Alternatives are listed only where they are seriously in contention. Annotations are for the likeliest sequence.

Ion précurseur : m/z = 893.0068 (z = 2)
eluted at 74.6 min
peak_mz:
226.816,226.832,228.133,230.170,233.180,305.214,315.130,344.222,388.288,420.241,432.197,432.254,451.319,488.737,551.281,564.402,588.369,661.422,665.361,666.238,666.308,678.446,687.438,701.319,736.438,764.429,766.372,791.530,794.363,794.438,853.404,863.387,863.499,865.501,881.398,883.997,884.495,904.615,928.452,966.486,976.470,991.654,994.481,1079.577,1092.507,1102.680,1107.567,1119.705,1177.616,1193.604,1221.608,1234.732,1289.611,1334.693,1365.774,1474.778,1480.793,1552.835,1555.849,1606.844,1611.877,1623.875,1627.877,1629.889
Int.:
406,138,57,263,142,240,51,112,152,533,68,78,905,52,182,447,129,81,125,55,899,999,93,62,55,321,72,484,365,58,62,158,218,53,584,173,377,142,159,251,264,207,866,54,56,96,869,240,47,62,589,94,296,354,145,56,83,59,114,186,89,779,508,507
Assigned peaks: internal IN = 228.133, intact tag = 305.214, b1 = 420.241, y1 = 451.319, b2 = 551.281, y2 = 564.402, y3-NH3 = 661.422, b3 = 666.308, y3 = 678.446, a4 = 766.372, y4 = 791.530, b4 = 794.363, a5 = 853.404, b5-H2O = 863.387, b5 = 881.398, prec-H2O^2 = 883.997, prec-NH3^2 = 884.495, y5 = 904.615, a6 = 966.486, b6-H2O = 976.470, y6 = 991.654, b6 = 994.481, a7 = 1079.577, y7-NH3 = 1102.680, b7 = 1107.567, y7 = 1119.705, b8 = 1221.608, y8 = 1234.732, b9 = 1334.693, y9 = 1365.774
Possible sequences:
1. [TMTpro]-DMDQSLINLK[TMTpro] [near certain, 99%]
Modifications: a TMTpro tag on the N-terminus and a TMTpro tag on K10
Formula: C65[13C]14H135N15[15N]4O24S
Calculated monoisotopic mass: 1783.9999 Da
Share of listed intensity explained: 66%
Backbone bonds with an ion: 9 of 9
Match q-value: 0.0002

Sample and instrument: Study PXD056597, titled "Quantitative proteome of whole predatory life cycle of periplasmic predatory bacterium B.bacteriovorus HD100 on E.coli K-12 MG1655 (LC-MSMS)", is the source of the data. This sample is of Bdellovibrio bacteriovorus HD100 origin. Recorded for this sample: strain: HD100 and K-12 MG1655; material: cell pellet; genotype: wild type; medium: Ca/HEPES buffer. Digestion enzyme: trypsin. The spectra were recorded on Orbitrap Fusion Lumos.